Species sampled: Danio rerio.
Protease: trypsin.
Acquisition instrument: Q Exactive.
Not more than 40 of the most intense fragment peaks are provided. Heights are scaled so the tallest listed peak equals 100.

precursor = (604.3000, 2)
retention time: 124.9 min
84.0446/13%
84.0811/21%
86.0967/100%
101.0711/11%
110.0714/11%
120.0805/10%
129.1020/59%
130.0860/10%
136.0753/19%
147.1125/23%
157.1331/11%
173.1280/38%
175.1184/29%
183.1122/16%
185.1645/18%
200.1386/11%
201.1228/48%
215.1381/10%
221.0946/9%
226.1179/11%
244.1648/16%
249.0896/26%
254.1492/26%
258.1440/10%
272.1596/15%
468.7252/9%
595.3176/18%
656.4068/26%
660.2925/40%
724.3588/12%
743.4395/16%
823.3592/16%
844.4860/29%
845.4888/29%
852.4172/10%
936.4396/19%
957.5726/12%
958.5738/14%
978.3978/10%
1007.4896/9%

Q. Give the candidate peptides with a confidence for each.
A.
- ISALYPGDTDR: 99%

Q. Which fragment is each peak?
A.
175.1184,y1
660.2925,y6
823.3592,y7
936.4396,y8
468.7252,y8(2+)
201.1228,b2
272.1596,b3
183.1122,b2-H2O
254.1492,b3-H2O
173.1280,a2
244.1648,a3
86.0967,imm L/I
136.0753,imm Y
Probably mixed in: M(+15.99)TLTSPTIVAR (2+), giving b2 249.0896, y6 656.4068, y7 743.4395, y8 844.4860, y9 957.5726